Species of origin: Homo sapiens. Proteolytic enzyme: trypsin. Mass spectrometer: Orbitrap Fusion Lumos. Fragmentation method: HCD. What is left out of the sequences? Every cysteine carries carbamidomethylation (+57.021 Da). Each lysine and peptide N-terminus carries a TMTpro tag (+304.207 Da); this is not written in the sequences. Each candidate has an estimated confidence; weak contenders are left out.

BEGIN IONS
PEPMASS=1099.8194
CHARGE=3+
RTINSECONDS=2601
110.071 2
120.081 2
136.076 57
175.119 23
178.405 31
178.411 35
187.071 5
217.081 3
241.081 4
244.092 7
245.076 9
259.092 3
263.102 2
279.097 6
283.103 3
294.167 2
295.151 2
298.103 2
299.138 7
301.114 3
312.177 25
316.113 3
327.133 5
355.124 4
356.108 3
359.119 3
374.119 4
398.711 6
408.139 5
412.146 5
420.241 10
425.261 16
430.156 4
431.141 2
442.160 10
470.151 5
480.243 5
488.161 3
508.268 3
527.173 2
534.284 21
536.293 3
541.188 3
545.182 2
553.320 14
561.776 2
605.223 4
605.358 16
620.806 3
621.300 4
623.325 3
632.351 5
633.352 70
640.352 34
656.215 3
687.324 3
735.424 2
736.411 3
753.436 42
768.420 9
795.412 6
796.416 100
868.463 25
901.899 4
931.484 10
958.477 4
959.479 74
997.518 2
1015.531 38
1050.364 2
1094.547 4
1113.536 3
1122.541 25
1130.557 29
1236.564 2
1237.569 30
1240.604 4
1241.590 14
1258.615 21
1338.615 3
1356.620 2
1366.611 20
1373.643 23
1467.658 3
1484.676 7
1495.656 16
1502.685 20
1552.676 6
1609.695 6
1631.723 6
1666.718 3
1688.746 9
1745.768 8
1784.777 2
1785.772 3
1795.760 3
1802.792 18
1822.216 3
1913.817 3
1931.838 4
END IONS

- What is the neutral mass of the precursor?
  Computed: 3296.436 Da. Method: (m/z − 1.00728) × 3.

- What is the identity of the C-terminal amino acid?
  R (arginine).

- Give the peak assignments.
  b4 at 796.416, b5 at 959.479, b3 at 633.352, imm. Y at 136.076, y6 at 753.436, y8 at 1015.531, y5 at 640.352, b7 at 1237.569, y9 at 1130.557, b6 at 1122.541, y7 at 868.463, y2 at 312.177, y11 at 1373.643, y1 at 175.119, y10 at 1258.615, b2 at 534.284, b8 at 1366.611, y12 at 1502.685, y16 at 1802.792, b9 at 1495.656, y3 at 425.261, a3 at 605.358, y10-NH3 at 1241.590, y4 at 553.320, int. YYD at 442.160, a5 at 931.484, b1 at 420.241, y14 at 1688.746, int. DE at 245.076, a4 at 768.420, y15 at 1745.768, int. YY-CO at 299.138, int. DQ at 244.092, y12-H2O at 1484.676, b10 at 1552.676, int. YD at 279.097, y13 at 1631.723, b11 at 1609.695, int. YDE at 408.139, int. EG at 187.071, int. YY at 327.133, int. DEE at 374.119, y10-NH3^2+ at 621.300, a6 at 1094.547, int. EE-H2O at 241.081, y10-H2O at 1240.604, y16^2+ at 901.899, int. YYYD at 605.223, y17 at 1931.838, int. EE at 259.092, int. EEG at 316.113, y16-NH3 at 1785.772, int. DEE-H2O at 356.108, a9 at 1467.658, int. EDQD at 488.161, int. DQD at 359.119, y5-NH3 at 623.325, y11^2+ at 687.324, y6-NH3 at 736.411, y9-NH3 at 1113.536, y10-H2O^2+ at 620.806, b13 at 1795.760, b12 at 1666.718, a8 at 1338.615, y4-NH3 at 536.293, y17-H2O at 1913.817, int. DE-CO at 217.081, y8^2+ at 508.268, int. EGGG at 301.114, imm. F at 120.081, int. EEG-H2O at 298.103, y2-H2O at 294.167, int. DF at 263.102, y11-NH3 at 1356.620, y6-H2O at 735.424, y2-NH3 at 295.151, y16-H2O at 1784.777, y8-H2O at 997.518, imm. H at 110.071, int. DEEG at 431.141

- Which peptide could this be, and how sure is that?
  DNVYYYDEEGGGEEDQDFDLSQLHR, probability 99%

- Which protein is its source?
  Cadherin-1 (CDH1, P12830), residues 750 to 774.

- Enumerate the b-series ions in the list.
  b1, b2, b3, b4, b5, b6, b7, b8, b9, b10, b11, b12 and b13.

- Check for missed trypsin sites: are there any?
  Missed sites: 0.

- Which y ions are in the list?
  y1, y2, y3, y4, y5, y6, y7, y8, y9, y10, y11, y12, y13, y14, y15, y16 and y17.